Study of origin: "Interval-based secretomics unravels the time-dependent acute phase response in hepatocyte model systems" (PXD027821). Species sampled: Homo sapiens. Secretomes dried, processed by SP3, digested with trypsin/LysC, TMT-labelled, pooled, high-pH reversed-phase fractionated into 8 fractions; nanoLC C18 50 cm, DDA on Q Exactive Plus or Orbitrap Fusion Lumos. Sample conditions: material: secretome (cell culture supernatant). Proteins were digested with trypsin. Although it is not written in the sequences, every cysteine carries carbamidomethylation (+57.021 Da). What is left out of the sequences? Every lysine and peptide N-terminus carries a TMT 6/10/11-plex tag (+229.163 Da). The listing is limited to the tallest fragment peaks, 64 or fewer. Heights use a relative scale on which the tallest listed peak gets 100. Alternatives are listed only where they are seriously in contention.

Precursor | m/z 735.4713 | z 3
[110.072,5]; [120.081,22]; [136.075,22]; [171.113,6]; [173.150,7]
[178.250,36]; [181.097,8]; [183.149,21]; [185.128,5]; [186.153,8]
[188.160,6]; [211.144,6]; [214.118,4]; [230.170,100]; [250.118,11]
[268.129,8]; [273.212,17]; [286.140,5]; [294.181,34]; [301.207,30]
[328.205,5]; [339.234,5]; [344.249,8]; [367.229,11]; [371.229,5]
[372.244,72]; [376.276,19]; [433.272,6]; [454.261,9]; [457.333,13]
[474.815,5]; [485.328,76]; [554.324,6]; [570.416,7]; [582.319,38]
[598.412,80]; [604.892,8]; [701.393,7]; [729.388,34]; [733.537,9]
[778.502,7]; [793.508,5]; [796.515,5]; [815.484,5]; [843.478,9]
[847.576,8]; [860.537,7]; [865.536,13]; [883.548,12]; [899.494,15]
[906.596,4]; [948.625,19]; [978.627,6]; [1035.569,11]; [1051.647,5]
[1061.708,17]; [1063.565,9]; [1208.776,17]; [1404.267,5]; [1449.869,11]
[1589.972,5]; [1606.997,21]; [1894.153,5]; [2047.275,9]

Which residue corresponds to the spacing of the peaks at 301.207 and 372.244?
Gap: 71.037 | Match: alanine (A) | Residue mass: 71.037

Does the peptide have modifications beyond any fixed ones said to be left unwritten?
No, none.

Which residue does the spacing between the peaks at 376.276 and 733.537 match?
With a residue mass of 357.258, lysine (K) with a TMT 6/10/11-plex tag matches the gap of 357.261.

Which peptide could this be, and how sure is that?
AAILPTSIFLTNKK (confidence 99%)

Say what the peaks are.
y1 at 376.276, y2 at 733.537, y3 at 847.576, y4 at 948.625, y4^2+ at 474.815, y5 at 1061.708, y6 at 1208.776, y6^2+ at 604.892, y10 at 1606.997, y11^2+ at 860.537, b1 at 301.207, b2 at 372.244, b3 at 485.328, b4 at 598.412, b6 at 796.515, b7 at 883.548, y10-17 at 1589.972, b6-18 at 778.502, b7-18 at 865.536, b8-18 at 978.627, a1 at 273.212, a2 at 344.249, a3 at 457.333, a4 at 570.416, internal-LP-28 at 183.149, internal-AI at 185.128, internal-LP at 211.144, internal-PTS-18 at 268.129, internal-PTS at 286.140, imm F at 120.081, cleaved tag at 230.170

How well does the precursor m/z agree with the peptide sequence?
The error is +0.4 ppm relative to the theoretical m/z of 735.4710.

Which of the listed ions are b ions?
b1, b2, b3, b4, b6 and b7.